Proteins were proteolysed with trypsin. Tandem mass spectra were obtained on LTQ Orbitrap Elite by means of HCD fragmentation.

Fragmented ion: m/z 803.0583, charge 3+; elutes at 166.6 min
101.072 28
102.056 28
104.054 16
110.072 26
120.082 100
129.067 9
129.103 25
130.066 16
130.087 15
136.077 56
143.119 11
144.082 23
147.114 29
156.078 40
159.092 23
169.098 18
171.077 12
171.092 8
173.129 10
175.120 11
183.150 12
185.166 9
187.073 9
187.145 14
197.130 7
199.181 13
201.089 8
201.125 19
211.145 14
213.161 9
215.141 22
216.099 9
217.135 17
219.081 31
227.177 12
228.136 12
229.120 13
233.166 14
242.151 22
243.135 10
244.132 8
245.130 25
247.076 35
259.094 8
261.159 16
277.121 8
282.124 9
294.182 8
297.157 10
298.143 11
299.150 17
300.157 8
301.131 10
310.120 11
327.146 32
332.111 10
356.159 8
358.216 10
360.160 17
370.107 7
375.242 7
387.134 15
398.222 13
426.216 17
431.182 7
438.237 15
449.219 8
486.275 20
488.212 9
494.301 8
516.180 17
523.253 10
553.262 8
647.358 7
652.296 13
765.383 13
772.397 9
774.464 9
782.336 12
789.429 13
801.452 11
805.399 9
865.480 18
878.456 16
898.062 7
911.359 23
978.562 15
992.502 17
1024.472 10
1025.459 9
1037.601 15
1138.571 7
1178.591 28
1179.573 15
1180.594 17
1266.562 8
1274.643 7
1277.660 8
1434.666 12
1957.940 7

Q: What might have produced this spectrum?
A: DMLQPFLQPAELIENDDFGSK
Confidence in the match: 0.99
Other contenders: -

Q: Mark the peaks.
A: immonium Q at 101.072, immonium E at 102.056, immonium M at 104.054, immonium F at 120.082, y1-H2O at 129.103, y1-NH3 at 130.087, y1 at 147.114, a2 at 219.081, b2 at 247.076, int(QPA) at 297.157, int(PAE) at 298.143, int(PFL) at 358.216, b3 at 360.160, y4 at 438.237, int(LQPF) at 486.275, b4 at 488.212, y5 at 553.262, y7 at 782.336, y8 at 911.359, y9 at 1024.472, y11 at 1266.562, y13 at 1434.666